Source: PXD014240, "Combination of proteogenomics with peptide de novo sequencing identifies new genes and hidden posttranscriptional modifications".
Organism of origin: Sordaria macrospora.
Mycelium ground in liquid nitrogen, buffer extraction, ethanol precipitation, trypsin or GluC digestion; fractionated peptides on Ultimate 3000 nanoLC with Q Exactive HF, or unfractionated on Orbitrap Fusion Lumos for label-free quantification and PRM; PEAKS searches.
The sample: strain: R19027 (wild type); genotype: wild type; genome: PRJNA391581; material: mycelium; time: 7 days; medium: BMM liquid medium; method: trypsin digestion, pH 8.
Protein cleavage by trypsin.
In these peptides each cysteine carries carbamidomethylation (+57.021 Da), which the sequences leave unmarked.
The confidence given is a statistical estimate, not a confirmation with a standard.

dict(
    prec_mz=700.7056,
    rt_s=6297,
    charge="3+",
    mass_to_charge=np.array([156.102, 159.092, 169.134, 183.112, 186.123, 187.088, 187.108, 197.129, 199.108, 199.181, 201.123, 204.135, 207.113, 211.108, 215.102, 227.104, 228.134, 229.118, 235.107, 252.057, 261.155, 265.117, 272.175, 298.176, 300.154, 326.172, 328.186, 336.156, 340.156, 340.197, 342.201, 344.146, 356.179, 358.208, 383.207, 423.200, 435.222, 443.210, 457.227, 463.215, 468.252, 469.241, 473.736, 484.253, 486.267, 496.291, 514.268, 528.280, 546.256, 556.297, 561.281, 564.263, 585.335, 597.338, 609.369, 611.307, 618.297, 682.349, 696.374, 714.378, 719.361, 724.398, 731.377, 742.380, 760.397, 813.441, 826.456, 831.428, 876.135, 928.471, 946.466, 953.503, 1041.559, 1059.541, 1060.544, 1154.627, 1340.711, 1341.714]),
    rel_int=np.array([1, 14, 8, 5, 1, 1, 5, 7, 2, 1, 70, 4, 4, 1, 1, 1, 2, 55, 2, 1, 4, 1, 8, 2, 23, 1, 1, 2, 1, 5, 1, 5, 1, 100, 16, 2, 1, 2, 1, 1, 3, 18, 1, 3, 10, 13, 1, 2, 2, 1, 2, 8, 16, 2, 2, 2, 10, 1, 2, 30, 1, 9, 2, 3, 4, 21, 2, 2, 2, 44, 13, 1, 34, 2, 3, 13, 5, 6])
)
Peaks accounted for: 159.092 (immonium W), 169.134 (int PV-CO), 186.123 (y2-H2O), 187.108 (y2-NH3), 197.129 (int PV), 199.108 (int TP), 201.123 (a2), 204.135 (y2), 207.113 (int AY-CO), 211.108 (b2-H2O), 215.102 (int DV), 228.134 (int VQ), 229.118 (b2), 235.107 (int AY), 261.155 (y3), 265.117 (int YT), 298.176 (int TPV), 300.154 (b3), 328.186 (int LDV), 336.156 (int AYT), 340.197 (y4-H2O), 342.201 (int ILD), 344.146 (int DVE), 358.208 (y4), 383.207 (int PVW), 435.222 (a4), 443.210 (int DVEV), 457.227 (int LDVE), 463.215 (b4), 469.241 (y5-NH3), 484.253 (int TPVW), 486.267 (y5), 496.291 (int PVWI), 528.280 (int WILD), 546.256 (b5-H2O), 564.263 (b5), 585.335 (y6), 696.374 (y7-H2O), 714.378 (y7), 724.398 (int PVWILD), 742.380 (b7-H2O), 760.397 (b7), 813.441 (y8), 928.471 (y9), 946.466 (b8), 1041.559 (y10), 1059.541 (b9), 1060.544 (b9 iso1), 1154.627 (y11), 1340.711 (y12), 1341.714 (y12 iso1)
Assignment: DLAYTPVWILDVEVQPGGK
Reliability: 99%
Could also be: -
Calculated mass: 2099.0939 Da | Mass error: +0.5 ppm | Intensity explained: 91% | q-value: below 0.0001 | Protein's organism: Sordaria macrospora